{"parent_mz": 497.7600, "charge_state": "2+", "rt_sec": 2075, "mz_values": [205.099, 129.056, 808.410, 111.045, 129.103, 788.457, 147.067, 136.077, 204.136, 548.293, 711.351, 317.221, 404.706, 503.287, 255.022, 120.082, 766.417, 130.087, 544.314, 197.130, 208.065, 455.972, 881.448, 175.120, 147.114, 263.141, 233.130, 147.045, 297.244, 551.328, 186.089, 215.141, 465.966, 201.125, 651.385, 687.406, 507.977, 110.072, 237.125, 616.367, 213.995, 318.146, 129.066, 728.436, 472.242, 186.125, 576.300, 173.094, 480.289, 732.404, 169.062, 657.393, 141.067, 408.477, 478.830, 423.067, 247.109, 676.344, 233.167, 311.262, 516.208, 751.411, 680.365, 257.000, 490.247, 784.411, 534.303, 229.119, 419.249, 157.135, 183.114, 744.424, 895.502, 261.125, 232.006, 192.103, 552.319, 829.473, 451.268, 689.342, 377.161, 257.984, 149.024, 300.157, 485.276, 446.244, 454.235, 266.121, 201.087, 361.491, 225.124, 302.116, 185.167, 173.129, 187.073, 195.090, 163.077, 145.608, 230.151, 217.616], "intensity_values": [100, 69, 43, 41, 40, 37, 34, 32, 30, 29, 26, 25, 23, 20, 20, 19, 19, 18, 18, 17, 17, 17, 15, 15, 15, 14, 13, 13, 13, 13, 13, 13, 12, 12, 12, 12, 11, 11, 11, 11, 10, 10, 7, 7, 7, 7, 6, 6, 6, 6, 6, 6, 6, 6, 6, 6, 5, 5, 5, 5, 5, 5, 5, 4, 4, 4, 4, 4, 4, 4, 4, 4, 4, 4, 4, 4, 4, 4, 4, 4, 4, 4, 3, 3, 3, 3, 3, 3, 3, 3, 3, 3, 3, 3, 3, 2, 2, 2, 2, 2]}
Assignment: (carb)-YTAIGELGK, highly likely, 90%
Modifications: carbamylation on the N-terminus; Chemical formula: C44H71N11O15; Theoretical neutral mass: 993.5131 Da; Explained intensity: 21%; Bond coverage: 7 of 8; Protein match: Pseudouridylate synthase TRUB1 (TRUB1, Q8WWH5); Position in protein: 149-157; Taxon: Homo sapiens; Order taken from the database: G5-E6
Annotated peaks: y1-18 129.103; y1-17 130.087; immonium Y 136.077; y1 147.114; y2-18 186.125; y2 204.136; y3 317.221; y5-18 485.276; y5 503.287; y6 616.367; y7 687.406; y8 788.457

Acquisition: The origin of the sample is Homo sapiens. The digesting enzyme was trypsin. Fragmentation method: HCD.